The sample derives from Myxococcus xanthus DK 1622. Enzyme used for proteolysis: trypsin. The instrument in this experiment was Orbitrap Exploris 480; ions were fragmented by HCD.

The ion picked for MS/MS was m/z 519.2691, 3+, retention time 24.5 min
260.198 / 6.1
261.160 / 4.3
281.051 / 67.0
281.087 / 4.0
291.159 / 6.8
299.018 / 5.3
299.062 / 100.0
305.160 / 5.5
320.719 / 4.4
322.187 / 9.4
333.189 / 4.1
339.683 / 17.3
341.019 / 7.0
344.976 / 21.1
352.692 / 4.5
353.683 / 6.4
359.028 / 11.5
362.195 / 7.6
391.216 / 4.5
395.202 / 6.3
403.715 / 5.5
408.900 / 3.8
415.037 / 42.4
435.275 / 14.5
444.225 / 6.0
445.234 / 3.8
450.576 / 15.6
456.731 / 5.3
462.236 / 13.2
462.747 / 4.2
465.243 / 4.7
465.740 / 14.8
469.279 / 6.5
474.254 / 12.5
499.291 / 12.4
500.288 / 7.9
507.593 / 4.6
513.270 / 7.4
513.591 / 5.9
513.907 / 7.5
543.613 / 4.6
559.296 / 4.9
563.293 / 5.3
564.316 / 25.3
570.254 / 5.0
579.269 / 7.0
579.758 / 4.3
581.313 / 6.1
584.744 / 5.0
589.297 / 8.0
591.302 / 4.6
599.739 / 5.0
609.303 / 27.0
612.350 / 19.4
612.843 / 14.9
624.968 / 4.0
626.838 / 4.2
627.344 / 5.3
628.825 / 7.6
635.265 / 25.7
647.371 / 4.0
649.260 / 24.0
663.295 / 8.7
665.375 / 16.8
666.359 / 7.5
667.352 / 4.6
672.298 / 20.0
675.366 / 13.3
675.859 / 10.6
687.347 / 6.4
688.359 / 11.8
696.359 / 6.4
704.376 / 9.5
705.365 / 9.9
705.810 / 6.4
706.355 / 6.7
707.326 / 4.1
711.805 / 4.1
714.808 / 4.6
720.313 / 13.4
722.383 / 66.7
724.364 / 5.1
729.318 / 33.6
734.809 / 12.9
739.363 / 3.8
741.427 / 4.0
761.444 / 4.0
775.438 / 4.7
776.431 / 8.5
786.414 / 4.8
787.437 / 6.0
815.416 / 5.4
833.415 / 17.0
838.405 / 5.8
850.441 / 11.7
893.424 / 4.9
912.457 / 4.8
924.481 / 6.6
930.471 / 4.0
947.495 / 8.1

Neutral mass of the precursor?
1554.785 Da; that is (m/z − 1.00728) times 3.

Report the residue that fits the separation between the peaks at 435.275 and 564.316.
A residue mass of 129.043, that of glutamate (E), matches the observed gap of 129.041.

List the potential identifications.
1. FGKEFPQGTELFR: confident

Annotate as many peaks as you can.
722.383 -> y6, 609.303 -> b5, 564.316 -> y4, 833.415 -> y7-NH3, 465.740 -> y8-NH3++, 435.275 -> y3, 462.236 -> b4, 474.254 -> y8++, 850.441 -> y7, 705.365 -> y6-NH3, 704.376 -> y6-H2O, 322.187 -> y2, 947.495 -> y8, 513.270 -> p-H2O+++, 706.355 -> b6, 696.359 -> y12-NH3++, 353.683 -> b6++, 581.313 -> a5, 444.225 -> b4-H2O, 513.591 -> p-NH3+++, 305.160 -> b5++, 465.243 -> y8-H2O++, 591.302 -> b5-H2O, 667.352 -> y11-H2O++, 352.692 -> y6-H2O++, 333.189 -> b3, 930.471 -> y8-NH3

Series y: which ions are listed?
y2, y3, y4, y6, y7 and y8.